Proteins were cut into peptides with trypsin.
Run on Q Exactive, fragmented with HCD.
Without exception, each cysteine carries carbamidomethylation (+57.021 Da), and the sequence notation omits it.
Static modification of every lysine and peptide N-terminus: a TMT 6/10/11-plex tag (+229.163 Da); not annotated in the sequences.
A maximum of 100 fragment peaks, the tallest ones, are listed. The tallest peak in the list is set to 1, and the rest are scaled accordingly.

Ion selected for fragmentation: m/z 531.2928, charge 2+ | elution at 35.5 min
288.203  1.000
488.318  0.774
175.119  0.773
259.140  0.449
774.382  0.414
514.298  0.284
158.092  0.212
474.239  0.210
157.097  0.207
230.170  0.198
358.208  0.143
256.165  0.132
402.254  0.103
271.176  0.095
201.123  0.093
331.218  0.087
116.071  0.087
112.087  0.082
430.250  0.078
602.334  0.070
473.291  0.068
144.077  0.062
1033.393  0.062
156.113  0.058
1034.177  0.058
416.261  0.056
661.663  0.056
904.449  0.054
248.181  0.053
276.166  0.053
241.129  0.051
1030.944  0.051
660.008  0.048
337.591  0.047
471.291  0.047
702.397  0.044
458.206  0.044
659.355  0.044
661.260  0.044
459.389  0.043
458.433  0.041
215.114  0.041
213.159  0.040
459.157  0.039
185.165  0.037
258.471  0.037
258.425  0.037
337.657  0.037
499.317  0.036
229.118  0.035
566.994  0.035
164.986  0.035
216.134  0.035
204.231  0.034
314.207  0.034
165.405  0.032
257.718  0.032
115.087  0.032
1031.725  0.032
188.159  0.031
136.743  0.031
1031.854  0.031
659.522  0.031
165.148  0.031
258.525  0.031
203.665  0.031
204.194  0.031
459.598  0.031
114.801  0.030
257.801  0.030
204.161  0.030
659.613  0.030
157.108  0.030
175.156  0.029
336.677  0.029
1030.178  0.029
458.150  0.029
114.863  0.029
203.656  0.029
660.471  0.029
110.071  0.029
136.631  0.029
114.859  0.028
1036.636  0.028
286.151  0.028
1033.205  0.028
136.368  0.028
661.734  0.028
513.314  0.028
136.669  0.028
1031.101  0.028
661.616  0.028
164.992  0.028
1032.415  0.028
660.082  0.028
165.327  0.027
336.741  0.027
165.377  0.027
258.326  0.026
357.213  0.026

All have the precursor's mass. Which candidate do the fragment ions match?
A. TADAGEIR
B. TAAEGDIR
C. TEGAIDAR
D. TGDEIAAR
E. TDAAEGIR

Candidate B. b and y ions that find a matching peak: 5 for A, 8 for B, 3 for C, 2 for D and 4 for E.

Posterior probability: 0.98
Annotated peaks:
- y2+, 288.20
- y1+, 175.12
- b6+, 774.38
- y1-NH3+, 158.09
- whole tag, 230.17
- b2+, 402.25
- y2-NH3+, 271.18
- b1+, 331.22
- immonium R-NH3, 112.09
- b4+, 602.33
- b3+, 473.29
- b5+, 659.36
- y1-H2O+, 157.11